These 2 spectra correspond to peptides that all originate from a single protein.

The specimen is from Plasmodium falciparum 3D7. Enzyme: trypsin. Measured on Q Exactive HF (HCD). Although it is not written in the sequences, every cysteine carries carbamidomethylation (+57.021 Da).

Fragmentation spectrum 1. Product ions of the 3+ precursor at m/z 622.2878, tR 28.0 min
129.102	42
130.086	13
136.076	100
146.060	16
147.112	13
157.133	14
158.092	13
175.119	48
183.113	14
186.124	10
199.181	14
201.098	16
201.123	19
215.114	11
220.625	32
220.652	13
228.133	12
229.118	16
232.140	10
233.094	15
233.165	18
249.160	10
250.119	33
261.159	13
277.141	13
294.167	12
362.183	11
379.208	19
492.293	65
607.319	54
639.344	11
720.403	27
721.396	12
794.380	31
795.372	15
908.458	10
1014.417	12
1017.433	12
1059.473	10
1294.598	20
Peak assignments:
| m/z | ion |
|---|---|
| 175.119 | y1 |
| 232.140 | y2 |
| 379.208 | y3 |
| 492.293 | y4 |
| 607.319 | y5 |
| 720.403 | y6 |
| 908.458 | y8 |
| 1294.598 | y11 |
| 794.380 | y13++ |
| 1014.417 | b8 |
| 158.092 | y1-NH3 |
| 215.114 | y2-NH3 |
| 362.183 | y3-NH3 |
| 250.119 | a2 |
| 201.123 | internal ID-CO |
| 229.118 | internal ID |
| 233.165 | internal LF-CO |
| 261.159 | internal LF |
| 294.167 | internal HR |
| 136.076 | imm(Y) |
Possible peptides:
1. NYHRPECGMIDLFGR, 90%

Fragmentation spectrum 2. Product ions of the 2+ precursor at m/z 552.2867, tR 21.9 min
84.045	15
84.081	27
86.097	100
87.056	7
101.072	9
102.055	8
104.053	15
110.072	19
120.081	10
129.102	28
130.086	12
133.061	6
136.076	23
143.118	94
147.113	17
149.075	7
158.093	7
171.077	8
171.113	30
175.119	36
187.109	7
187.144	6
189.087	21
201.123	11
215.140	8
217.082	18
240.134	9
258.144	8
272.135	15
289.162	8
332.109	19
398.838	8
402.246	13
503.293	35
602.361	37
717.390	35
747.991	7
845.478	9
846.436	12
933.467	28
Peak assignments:
| m/z | ion |
|---|---|
| 175.119 | y1 |
| 289.162 | y2 |
| 402.246 | y3 |
| 503.293 | y4 |
| 602.361 | y5 |
| 717.390 | y6 |
| 846.436 | y7 |
| 933.467 | y8 |
| 171.113 | b2 |
| 258.144 | b3 |
| 158.093 | y1-NH3 |
| 272.135 | y2-NH3 |
| 240.134 | b3-H2O |
| 143.118 | a2 |
| 187.144 | internal TI-CO |
| 189.087 | internal SE-CO |
| 201.123 | internal LS |
| 215.140 | internal TI |
| 217.082 | internal SE |
| 332.109 | internal SED |
| 84.045 | imm(E-H2O) |
| 86.097 | imm(L/I) |
| 87.056 | imm(N) |
| 102.055 | imm(E) |
Possible peptides:
1. GLSEDVTINR, 99%

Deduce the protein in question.
U5 small nuclear ribonucleoprotein component, putative (PF3D7_1003800, Q8IJZ9).

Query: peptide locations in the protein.
NYHRPECGMIDLFGR (612-626), GLSEDVTINR (1208-1217).

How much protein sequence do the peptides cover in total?
25 of 1235 residues; coverage 2%.